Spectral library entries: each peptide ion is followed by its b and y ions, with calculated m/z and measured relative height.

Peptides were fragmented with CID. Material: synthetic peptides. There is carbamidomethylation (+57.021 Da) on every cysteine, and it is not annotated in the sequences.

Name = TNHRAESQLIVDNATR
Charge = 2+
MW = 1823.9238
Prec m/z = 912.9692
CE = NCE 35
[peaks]
peak_mz=276.167 | relInt=0.01 | annotation=y2
peak_mz=347.204 | relInt=0.02 | annotation=y3
peak_mz=353.157 | relInt=0.02 | annotation=b3
peak_mz=451.259 | relInt=0.01 | annotation=y8++
peak_mz=461.247 | relInt=0.79 | annotation=y4
peak_mz=509.258 | relInt=0.05 | annotation=b4
peak_mz=515.288 | relInt=0.01 | annotation=y9++
peak_mz=519.260 | relInt=0.03 | annotation=b9++
peak_mz=575.802 | relInt=0.01 | annotation=b10++
peak_mz=576.274 | relInt=0.07 | annotation=y5
peak_mz=580.295 | relInt=0.02 | annotation=b5
peak_mz=623.325 | relInt=0.01 | annotation=y11++
peak_mz=625.336 | relInt=0.02 | annotation=b11++
peak_mz=675.342 | relInt=0.08 | annotation=y6
peak_mz=682.849 | relInt=0.02 | annotation=b12++
peak_mz=709.338 | relInt=0.22 | annotation=b6
peak_mz=736.894 | relInt=0.05 | annotation=y13++
peak_mz=739.871 | relInt=0.03 | annotation=b13++
peak_mz=775.390 | relInt=0.05 | annotation=b14++
peak_mz=788.426 | relInt=0.11 | annotation=y7
peak_mz=805.424 | relInt=0.17 | annotation=y14++
peak_mz=825.913 | relInt=0.02 | annotation=b15++
peak_mz=862.445 | relInt=0.04 | annotation=y15++
peak_mz=901.510 | relInt=0.05 | annotation=y8
peak_mz=924.428 | relInt=0.03 | annotation=b8
peak_mz=1029.569 | relInt=0.03 | annotation=y9
peak_mz=1037.512 | relInt=0.05 | annotation=b9
peak_mz=1116.601 | relInt=0.31 | annotation=y10
peak_mz=1150.596 | relInt=0.12 | annotation=b10
peak_mz=1245.643 | relInt=0.06 | annotation=y11
peak_mz=1249.665 | relInt=0.10 | annotation=b11
peak_mz=1316.680 | relInt=0.18 | annotation=y12
peak_mz=1364.692 | relInt=1.00 | annotation=b12
peak_mz=1478.735 | relInt=0.02 | annotation=b13
peak_mz=1549.772 | relInt=0.01 | annotation=b14
peak_mz=1650.819 | relInt=0.04 | annotation=b15
//

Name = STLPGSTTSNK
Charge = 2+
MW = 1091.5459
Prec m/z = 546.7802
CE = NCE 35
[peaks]
peak_mz=189.087 | relInt=0.02 | annotation=b2
peak_mz=261.156 | relInt=0.01 | annotation=y2
peak_mz=302.171 | relInt=0.05 | annotation=b3
peak_mz=319.161 | relInt=0.01 | annotation=y6++
peak_mz=348.188 | relInt=0.01 | annotation=y3
peak_mz=396.198 | relInt=0.45 | annotation=y8++
peak_mz=399.224 | relInt=0.01 | annotation=b4
peak_mz=449.235 | relInt=0.01 | annotation=y4
peak_mz=452.740 | relInt=0.43 | annotation=y9++
peak_mz=456.245 | relInt=0.01 | annotation=b5
peak_mz=503.264 | relInt=0.01 | annotation=y10++
peak_mz=543.277 | relInt=0.01 | annotation=b6
peak_mz=550.283 | relInt=0.01 | annotation=y5
peak_mz=637.315 | relInt=0.01 | annotation=y6
peak_mz=644.325 | relInt=0.01 | annotation=b7
peak_mz=694.337 | relInt=0.04 | annotation=y7
peak_mz=745.373 | relInt=0.01 | annotation=b8
peak_mz=791.389 | relInt=1.00 | annotation=y8
peak_mz=832.405 | relInt=0.01 | annotation=b9
peak_mz=904.473 | relInt=0.05 | annotation=y9
peak_mz=946.448 | relInt=0.01 | annotation=b10
peak_mz=1005.521 | relInt=0.01 | annotation=y10
//

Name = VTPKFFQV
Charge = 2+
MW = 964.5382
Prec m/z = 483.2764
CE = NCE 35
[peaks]
peak_mz=201.123 | relInt=0.33 | annotation=b2
peak_mz=246.145 | relInt=0.03 | annotation=y2
peak_mz=287.173 | relInt=0.01 | annotation=b5++
peak_mz=298.176 | relInt=0.01 | annotation=b3
peak_mz=383.218 | relInt=0.42 | annotation=y6++
peak_mz=393.213 | relInt=0.03 | annotation=y3
peak_mz=424.737 | relInt=0.23 | annotation=b7++
peak_mz=426.271 | relInt=0.08 | annotation=b4
peak_mz=433.742 | relInt=0.08 | annotation=y7++
peak_mz=540.282 | relInt=0.05 | annotation=y4
peak_mz=573.340 | relInt=0.02 | annotation=b5
peak_mz=668.377 | relInt=0.01 | annotation=y5
peak_mz=720.408 | relInt=0.06 | annotation=b6
peak_mz=765.429 | relInt=1.00 | annotation=y6
peak_mz=848.466 | relInt=0.09 | annotation=b7
peak_mz=866.477 | relInt=0.02 | annotation=y7
//